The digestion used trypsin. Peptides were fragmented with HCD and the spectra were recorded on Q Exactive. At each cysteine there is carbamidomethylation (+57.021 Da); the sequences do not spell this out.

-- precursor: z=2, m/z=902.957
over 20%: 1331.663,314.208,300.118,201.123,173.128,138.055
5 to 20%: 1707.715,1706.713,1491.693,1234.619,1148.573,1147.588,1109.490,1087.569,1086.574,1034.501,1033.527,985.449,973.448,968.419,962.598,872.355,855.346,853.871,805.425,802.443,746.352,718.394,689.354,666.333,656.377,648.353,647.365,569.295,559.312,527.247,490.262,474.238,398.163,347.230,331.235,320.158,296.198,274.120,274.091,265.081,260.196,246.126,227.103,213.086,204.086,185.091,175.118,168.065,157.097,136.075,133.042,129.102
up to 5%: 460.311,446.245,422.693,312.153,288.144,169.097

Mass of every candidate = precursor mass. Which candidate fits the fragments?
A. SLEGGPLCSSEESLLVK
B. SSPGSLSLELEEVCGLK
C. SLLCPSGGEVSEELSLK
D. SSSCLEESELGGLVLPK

Choice C (SLLCPSGGEVSEELSLK). Matches among the b and y ions: 1 for A, 2 for B, 15 for C and 0 for D.

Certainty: high
Peak assignments:
129.10 → y1-H2O
133.04 → immonium C(cam)
157.10 → PS-CO internal
173.13 → a2
185.09 → PS internal
201.12 → b2
246.13 → LC-CO internal
260.20 → y2
274.12 → LC internal
296.20 → b3-H2O
314.21 → b3
347.23 → y3
446.25 → a4
460.31 → y4
474.24 → b4
527.25 → PSGGEV internal
666.33 → y13²⁺
718.39 → y6
746.35 → y14²⁺
805.43 → y7
1033.53 → y9
1147.59 → y11
1234.62 → y12
1331.66 → y13
1491.69 → y14